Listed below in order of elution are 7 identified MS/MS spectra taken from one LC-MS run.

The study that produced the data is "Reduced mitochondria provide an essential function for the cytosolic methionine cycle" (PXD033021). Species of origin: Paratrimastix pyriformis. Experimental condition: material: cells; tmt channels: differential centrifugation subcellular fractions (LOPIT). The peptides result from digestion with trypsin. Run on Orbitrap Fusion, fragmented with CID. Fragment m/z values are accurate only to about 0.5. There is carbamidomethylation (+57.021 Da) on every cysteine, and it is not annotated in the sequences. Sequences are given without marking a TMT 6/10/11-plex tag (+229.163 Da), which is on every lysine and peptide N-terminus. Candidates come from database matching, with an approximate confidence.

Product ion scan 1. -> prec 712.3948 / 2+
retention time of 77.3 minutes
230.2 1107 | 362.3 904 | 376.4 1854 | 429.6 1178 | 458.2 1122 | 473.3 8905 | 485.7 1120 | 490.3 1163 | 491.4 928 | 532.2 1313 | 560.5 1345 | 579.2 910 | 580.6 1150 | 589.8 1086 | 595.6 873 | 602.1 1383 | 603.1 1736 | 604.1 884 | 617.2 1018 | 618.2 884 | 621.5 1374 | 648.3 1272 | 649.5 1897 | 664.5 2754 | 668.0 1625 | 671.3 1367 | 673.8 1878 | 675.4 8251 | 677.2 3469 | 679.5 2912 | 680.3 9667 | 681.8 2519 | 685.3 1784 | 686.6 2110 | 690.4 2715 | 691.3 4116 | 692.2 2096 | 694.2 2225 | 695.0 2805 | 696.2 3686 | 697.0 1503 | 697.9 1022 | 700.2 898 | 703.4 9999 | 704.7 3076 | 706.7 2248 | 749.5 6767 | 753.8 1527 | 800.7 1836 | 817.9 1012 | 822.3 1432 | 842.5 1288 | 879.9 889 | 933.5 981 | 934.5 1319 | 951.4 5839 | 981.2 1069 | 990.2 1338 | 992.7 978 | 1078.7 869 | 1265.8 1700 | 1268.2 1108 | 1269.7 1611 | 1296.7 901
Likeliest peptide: SGSVN(deam)FEPK [very high]
Modifications: deamidation on N5
Chemical formula: C58[13C]8H104N12[15N]2O20
Matched intensity: 33%
Bond coverage: 5 of 8
Fragment ions:
230.2 1107 ? | 362.3 904 ? | 376.4 1854 y1 | 429.6 1178 ? | 458.2 1122 ? | 473.3 8905 y2 | 485.7 1120 ? | 490.3 1163 ? | 491.4 928 ? | 532.2 1313 ? | 560.5 1345 b4 | 579.2 910 ? | 580.6 1150 ? | 589.8 1086 ? | 595.6 873 ? | 602.1 1383 ? | 603.1 1736 ? | 604.1 884 ? | 617.2 1018 ? | 618.2 884 ? | 621.5 1374 ? | 648.3 1272 ? | 649.5 1897 ? | 664.5 2754 ? | 668.0 1625 ? | 671.3 1367 ? | 673.8 1878 ? | 675.4 8251 b5 | 677.2 3469 ? | 679.5 2912 ? | 680.3 9667 ? | 681.8 2519 ? | 685.3 1784 ? | 686.6 2110 ? | 690.4 2715 ? | 691.3 4116 ? | 692.2 2096 ? | 694.2 2225 ? | 695.0 2805 ? | 696.2 3686 ? | 697.0 1503 ? | 697.9 1022 ? | 700.2 898 ? | 703.4 9999 precursor-H2O 2+ | 704.7 3076 ? | 706.7 2248 ? | 749.5 6767 y4 | 753.8 1527 ? | 800.7 1836 ? | 817.9 1012 ? | 822.3 1432 b6 | 842.5 1288 ? | 879.9 889 ? | 933.5 981 b7-H2O | 934.5 1319 b7-NH3 | 951.4 5839 b7 | 981.2 1069 ? | 990.2 1338 ? | 992.7 978 ? | 1078.7 869 ? | 1265.8 1700 ? | 1268.2 1108 ? | 1269.7 1611 ? | 1296.7 901 ?

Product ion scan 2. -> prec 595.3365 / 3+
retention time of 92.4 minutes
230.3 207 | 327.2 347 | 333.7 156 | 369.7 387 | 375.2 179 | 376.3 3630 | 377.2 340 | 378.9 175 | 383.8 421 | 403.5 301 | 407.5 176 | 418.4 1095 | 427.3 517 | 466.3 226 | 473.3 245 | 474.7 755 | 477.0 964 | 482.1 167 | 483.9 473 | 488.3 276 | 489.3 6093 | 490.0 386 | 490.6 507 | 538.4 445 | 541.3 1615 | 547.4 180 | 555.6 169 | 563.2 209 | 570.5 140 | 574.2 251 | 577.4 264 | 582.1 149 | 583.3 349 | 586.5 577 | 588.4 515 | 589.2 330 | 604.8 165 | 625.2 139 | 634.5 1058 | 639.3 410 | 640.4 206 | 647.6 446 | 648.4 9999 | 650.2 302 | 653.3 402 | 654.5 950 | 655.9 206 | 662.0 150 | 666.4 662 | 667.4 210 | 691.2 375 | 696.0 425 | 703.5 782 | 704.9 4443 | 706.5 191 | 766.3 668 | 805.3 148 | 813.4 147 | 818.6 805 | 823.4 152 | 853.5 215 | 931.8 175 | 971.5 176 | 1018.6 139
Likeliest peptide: HN(deam)GNISLDDVIK [high] or HNGN(deam)ISLDDVIK [very low]
Too few site-determining ions to place the modification firmly.
Modifications: deamidation on N2
Chemical formula: C72[13C]8H132N18[15N]2O25
Matched intensity: 68%
Bond coverage: 8 of 11
Fragment ions (best match):
230.3 207 ? | 327.2 347 b4 2+ | 333.7 156 ? | 369.7 387 ? | 375.2 179 ? | 376.3 3630 y1 | 377.2 340 y1 isotope | 378.9 175 ? | 383.8 421 b5 2+ | 403.5 301 ? | 407.5 176 ? | 418.4 1095 b6-H2O 2+ | 427.3 517 b6 2+ | 466.3 226 y6 2+ | 473.3 245 ? | 474.7 755 ? | 477.0 964 ? | 482.1 167 ? | 483.9 473 b7 2+ | 488.3 276 ? | 489.3 6093 y2 | 490.0 386 ? | 490.6 507 ? | 538.4 445 ? | 541.3 1615 b8 2+ | 547.4 180 ? | 555.6 169 ? | 563.2 209 ? | 570.5 140 ? | 574.2 251 ? | 577.4 264 ? | 582.1 149 ? | 583.3 349 ? | 586.5 577 ? | 588.4 515 y3 | 589.2 330 ? | 604.8 165 ? | 625.2 139 ? | 634.5 1058 ? | 639.3 410 ? | 640.4 206 ? | 647.6 446 ? | 648.4 9999 b10 2+ | 650.2 302 ? | 653.3 402 b4 | 654.5 950 ? | 655.9 206 ? | 662.0 150 ? | 666.4 662 ? | 667.4 210 ? | 691.2 375 ? | 696.0 425 ? | 703.5 782 y4 | 704.9 4443 b11 2+ | 706.5 191 ? | 766.3 668 ? | 805.3 148 ? | 813.4 147 ? | 818.6 805 y5 | 823.4 152 ? | 853.5 215 b6 | 931.8 175 ? | 971.5 176 ? | 1018.6 139 y7

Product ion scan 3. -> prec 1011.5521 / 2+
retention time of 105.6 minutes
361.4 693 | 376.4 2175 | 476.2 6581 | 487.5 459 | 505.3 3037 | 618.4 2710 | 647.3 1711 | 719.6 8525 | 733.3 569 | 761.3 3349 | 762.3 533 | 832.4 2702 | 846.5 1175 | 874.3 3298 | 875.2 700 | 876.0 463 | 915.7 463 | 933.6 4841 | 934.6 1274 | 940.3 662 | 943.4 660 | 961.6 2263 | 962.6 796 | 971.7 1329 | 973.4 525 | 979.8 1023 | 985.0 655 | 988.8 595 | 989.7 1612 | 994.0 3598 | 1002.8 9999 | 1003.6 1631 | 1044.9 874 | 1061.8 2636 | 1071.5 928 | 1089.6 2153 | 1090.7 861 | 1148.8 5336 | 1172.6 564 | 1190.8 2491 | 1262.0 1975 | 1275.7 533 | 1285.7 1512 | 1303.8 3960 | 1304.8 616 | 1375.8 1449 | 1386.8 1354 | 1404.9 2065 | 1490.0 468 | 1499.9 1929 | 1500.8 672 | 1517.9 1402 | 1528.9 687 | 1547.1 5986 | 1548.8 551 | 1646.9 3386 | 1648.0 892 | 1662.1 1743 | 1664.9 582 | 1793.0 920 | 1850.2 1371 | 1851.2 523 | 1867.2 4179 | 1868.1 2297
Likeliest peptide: MN(deam)GNNLSQTITIEK [very high]
Modifications: deamidation on N2
Chemical formula: C80[13C]8H150N20[15N]2O29S
Matched intensity: 81%
Bond coverage: 12 of 13
Fragment ions:
361.4 693 b1 | 376.4 2175 y1 | 476.2 6581 b2 | 487.5 459 y2-H2O | 505.3 3037 a3 or y2 | 618.4 2710 y3 | 647.3 1711 b4 | 719.6 8525 y4 | 733.3 569 ? | 761.3 3349 b5 | 762.3 533 b5 isotope | 832.4 2702 y5 | 846.5 1175 a6 | 874.3 3298 b6 | 875.2 700 b6 isotope | 876.0 463 ? | 915.7 463 y6-H2O | 933.6 4841 y6 | 934.6 1274 y6 isotope | 940.3 662 ? | 943.4 660 b7-H2O | 961.6 2263 b7 | 962.6 796 b7 isotope | 971.7 1329 ? | 973.4 525 ? | 979.8 1023 ? | 985.0 655 ? | 988.8 595 ? | 989.7 1612 ? | 994.0 3598 ? | 1002.8 9999 precursor-H2O 2+ | 1003.6 1631 ? | 1044.9 874 y7-NH3 | 1061.8 2636 y7 | 1071.5 928 b8-H2O | 1089.6 2153 b8 | 1090.7 861 b8 isotope | 1148.8 5336 y8 | 1172.6 564 b9-H2O | 1190.8 2491 b9 | 1262.0 1975 y9 | 1275.7 533 a10 | 1285.7 1512 b10-H2O | 1303.8 3960 b10 | 1304.8 616 b10 isotope | 1375.8 1449 y10 | 1386.8 1354 b11-H2O | 1404.9 2065 b11 | 1490.0 468 ? | 1499.9 1929 b12-H2O | 1500.8 672 ? | 1517.9 1402 b12 | 1528.9 687 y12-H2O | 1547.1 5986 y12 | 1548.8 551 ? | 1646.9 3386 b13 | 1648.0 892 b13 isotope | 1662.1 1743 y13 | 1664.9 582 ? | 1793.0 920 ? | 1850.2 1371 ? | 1851.2 523 ? | 1867.2 4179 ? | 1868.1 2297 ?

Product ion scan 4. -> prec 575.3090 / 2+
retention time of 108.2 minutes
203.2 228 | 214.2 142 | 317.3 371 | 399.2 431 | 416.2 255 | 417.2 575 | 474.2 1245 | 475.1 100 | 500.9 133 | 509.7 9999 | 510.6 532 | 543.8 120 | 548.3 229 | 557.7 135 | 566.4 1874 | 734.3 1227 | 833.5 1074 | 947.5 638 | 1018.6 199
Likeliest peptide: GGGFGEVNAL [very high]
Modifications: only the fixed ones
Chemical formula: C48[13C]4H81N12[15N]O16
Matched intensity: 32%
Bond coverage: 4 of 9
Fragment ions:
203.2 228 y2 | 214.2 142 ? | 317.3 371 y3 | 399.2 431 y4-NH3 | 416.2 255 y4 | 417.2 575 ? | 474.2 1245 ? | 475.1 100 ? | 500.9 133 ? | 509.7 9999 ? | 510.6 532 ? | 543.8 120 ? | 548.3 229 b4 | 557.7 135 ? | 566.4 1874 precursor-H2O 2+ | 734.3 1227 b6 | 833.5 1074 b7 | 947.5 638 b8 | 1018.6 199 ?

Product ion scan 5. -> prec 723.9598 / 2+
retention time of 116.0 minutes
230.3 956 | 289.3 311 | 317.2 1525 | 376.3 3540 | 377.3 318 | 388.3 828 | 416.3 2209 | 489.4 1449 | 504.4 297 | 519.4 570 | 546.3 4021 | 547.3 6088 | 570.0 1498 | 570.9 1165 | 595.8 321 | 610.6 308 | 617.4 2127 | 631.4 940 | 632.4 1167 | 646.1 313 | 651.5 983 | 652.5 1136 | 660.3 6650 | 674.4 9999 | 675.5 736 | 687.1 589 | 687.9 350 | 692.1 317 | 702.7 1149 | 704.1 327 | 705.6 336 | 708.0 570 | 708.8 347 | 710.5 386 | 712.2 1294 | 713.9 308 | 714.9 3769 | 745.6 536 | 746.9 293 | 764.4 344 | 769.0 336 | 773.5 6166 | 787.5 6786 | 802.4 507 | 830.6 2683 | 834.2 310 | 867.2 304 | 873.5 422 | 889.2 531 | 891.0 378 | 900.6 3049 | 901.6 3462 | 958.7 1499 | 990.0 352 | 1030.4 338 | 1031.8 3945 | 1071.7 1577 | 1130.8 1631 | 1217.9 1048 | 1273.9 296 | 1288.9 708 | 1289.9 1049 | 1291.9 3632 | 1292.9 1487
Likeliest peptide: SVMILGAGLK [very high]
Modifications: only the fixed ones
Chemical formula: C60[13C]8H121N13[15N]2O16S
Matched intensity: 75%
Bond coverage: 9 of 9
Fragment ions:
230.3 956 ? | 289.3 311 a1 | 317.2 1525 b1 | 376.3 3540 y1 | 377.3 318 y1 isotope | 388.3 828 a2 | 416.3 2209 b2 | 489.4 1449 y2 | 504.4 297 ? | 519.4 570 a3 | 546.3 4021 y3 | 547.3 6088 b3 | 570.0 1498 ? | 570.9 1165 ? | 595.8 321 ? | 610.6 308 ? | 617.4 2127 y4 | 631.4 940 ? | 632.4 1167 a4 | 646.1 313 ? | 651.5 983 ? | 652.5 1136 ? | 660.3 6650 b4 | 674.4 9999 y5 | 675.5 736 y5 isotope | 687.1 589 ? | 687.9 350 ? | 692.1 317 ? | 702.7 1149 ? | 704.1 327 ? | 705.6 336 ? | 708.0 570 ? | 708.8 347 ? | 710.5 386 ? | 712.2 1294 ? | 713.9 308 ? | 714.9 3769 precursor-H2O 2+ | 745.6 536 a5 | 746.9 293 ? | 764.4 344 ? | 769.0 336 ? | 773.5 6166 b5 | 787.5 6786 y6 | 802.4 507 ? | 830.6 2683 b6 | 834.2 310 ? | 867.2 304 ? | 873.5 422 a7 | 889.2 531 ? | 891.0 378 ? | 900.6 3049 y7 | 901.6 3462 b7 | 958.7 1499 b8 | 990.0 352 ? | 1030.4 338 ? | 1031.8 3945 y8 | 1071.7 1577 b9 | 1130.8 1631 y9 | 1217.9 1048 ? | 1273.9 296 ? | 1288.9 708 ? | 1289.9 1049 ? | 1291.9 3632 ? | 1292.9 1487 ?

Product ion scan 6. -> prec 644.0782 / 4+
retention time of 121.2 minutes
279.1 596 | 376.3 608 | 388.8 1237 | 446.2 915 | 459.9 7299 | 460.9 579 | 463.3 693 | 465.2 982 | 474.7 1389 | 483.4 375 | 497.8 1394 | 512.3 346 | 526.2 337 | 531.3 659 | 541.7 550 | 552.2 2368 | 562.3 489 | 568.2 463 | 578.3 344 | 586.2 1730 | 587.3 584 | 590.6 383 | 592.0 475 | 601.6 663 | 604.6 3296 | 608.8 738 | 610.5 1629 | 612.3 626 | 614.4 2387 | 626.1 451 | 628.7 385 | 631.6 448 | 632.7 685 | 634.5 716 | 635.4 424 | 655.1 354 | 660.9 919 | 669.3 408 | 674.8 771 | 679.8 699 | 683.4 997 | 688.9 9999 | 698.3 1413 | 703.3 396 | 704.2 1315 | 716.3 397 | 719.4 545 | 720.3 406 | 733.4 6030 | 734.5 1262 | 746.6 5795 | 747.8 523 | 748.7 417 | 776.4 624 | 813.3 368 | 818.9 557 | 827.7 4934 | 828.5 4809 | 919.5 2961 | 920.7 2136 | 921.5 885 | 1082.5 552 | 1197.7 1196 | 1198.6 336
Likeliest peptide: IDQFWYDPAFLGN(deam)HNPRPR [high]
Modifications: deamidation on N13
Chemical formula: C117[13C]4H170N31[15N]O31
Matched intensity: 67%
Bond coverage: 10 of 18
Fragment ions:
279.1 596 ? | 376.3 608 ? | 388.8 1237 y6 2+ | 446.2 915 y7 2+ | 459.9 7299 y12 3+ | 460.9 579 ? | 463.3 693 ? | 465.2 982 ? | 474.7 1389 y8 2+ | 483.4 375 ? | 497.8 1394 ? | 512.3 346 ? | 526.2 337 ? | 531.3 659 y9 2+ | 541.7 550 ? | 552.2 2368 y14 3+ | 562.3 489 ? | 568.2 463 b3-H2O | 578.3 344 ? | 586.2 1730 b3 | 587.3 584 b3 isotope | 590.6 383 ? | 592.0 475 ? | 601.6 663 ? | 604.6 3296 y10 2+ | 608.8 738 ? | 610.5 1629 ? | 612.3 626 ? | 614.4 2387 y15 3+ | 626.1 451 ? | 628.7 385 ? | 631.6 448 ? | 632.7 685 ? | 634.5 716 ? | 635.4 424 ? | 655.1 354 ? | 660.9 919 ? | 669.3 408 ? | 674.8 771 ? | 679.8 699 ? | 683.4 997 b9 2+ | 688.9 9999 y12 2+ | 698.3 1413 ? | 703.3 396 ? | 704.2 1315 ? | 716.3 397 b4-NH3 | 719.4 545 ? | 720.3 406 ? | 733.4 6030 b4 | 734.5 1262 b4 isotope | 746.6 5795 y13 2+ | 747.8 523 ? | 748.7 417 ? | 776.4 624 y6 | 813.3 368 ? | 818.9 557 ? | 827.7 4934 y14 2+ | 828.5 4809 ? | 919.5 2961 b5 | 920.7 2136 b5 isotope | 921.5 885 ? | 1082.5 552 b6 | 1197.7 1196 b7 | 1198.6 336 b7 isotope

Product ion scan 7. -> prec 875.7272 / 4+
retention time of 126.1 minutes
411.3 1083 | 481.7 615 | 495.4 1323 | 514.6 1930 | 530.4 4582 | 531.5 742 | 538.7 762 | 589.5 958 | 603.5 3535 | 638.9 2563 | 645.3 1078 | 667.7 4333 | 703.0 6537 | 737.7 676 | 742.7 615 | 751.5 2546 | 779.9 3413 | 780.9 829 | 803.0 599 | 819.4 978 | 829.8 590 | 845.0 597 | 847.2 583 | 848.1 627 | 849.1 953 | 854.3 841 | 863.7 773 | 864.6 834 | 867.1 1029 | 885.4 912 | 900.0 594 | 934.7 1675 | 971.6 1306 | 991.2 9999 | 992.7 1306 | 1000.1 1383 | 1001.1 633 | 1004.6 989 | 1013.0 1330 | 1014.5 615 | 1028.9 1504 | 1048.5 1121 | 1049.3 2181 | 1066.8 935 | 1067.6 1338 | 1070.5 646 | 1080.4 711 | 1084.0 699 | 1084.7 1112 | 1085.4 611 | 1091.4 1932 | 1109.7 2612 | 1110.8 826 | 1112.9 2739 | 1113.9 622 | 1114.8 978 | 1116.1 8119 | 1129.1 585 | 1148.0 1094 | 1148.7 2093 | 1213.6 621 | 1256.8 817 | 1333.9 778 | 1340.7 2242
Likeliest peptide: AYKPASEAGPAGPIVLDTFERPEDLLER [very high]
Modifications: only the fixed ones
Chemical formula: C152[13C]8H253N37[15N]2O48
Matched intensity: 55%
Bond coverage: 14 of 27
Fragment ions:
411.3 1083 b3 2+ | 481.7 615 ? | 495.4 1323 b5 2+ | 514.6 1930 ? | 530.4 4582 y4 | 531.5 742 y4 isotope | 538.7 762 ? | 589.5 958 ? | 603.5 3535 b7 2+ | 638.9 2563 b8 2+ | 645.3 1078 y5 | 667.7 4333 b9 2+ | 703.0 6537 y11 2+ | 737.7 676 ? | 742.7 615 ? | 751.5 2546 b11 2+ | 779.9 3413 b12 2+ | 780.9 829 ? | 803.0 599 ? | 819.4 978 ? | 829.8 590 ? | 845.0 597 ? | 847.2 583 ? | 848.1 627 ? | 849.1 953 ? | 854.3 841 ? | 863.7 773 ? | 864.6 834 ? | 867.1 1029 ? | 885.4 912 b14 2+ | 900.0 594 ? | 934.7 1675 b15 2+ | 971.6 1306 y16 2+ or b5-H2O | 991.2 9999 b16 2+ or b24 3+ | 992.7 1306 ? | 1000.1 1383 y17 2+ | 1001.1 633 ? | 1004.6 989 ? | 1013.0 1330 y26 3+ | 1014.5 615 ? | 1028.9 1504 b25 3+ | 1048.5 1121 ? | 1049.3 2181 ? | 1066.8 935 ? | 1067.6 1338 ? | 1070.5 646 ? | 1080.4 711 ? | 1084.0 699 y19 2+ | 1084.7 1112 ? | 1085.4 611 ? | 1091.4 1932 ? | 1109.7 2612 ? | 1110.8 826 ? | 1112.9 2739 y20 2+ | 1113.9 622 ? | 1114.8 978 ? | 1116.1 8119 ? | 1129.1 585 ? | 1148.0 1094 y21 2+ | 1148.7 2093 ? | 1213.6 621 ? | 1256.8 817 ? | 1333.9 778 b9 | 1340.7 2242 y25 2+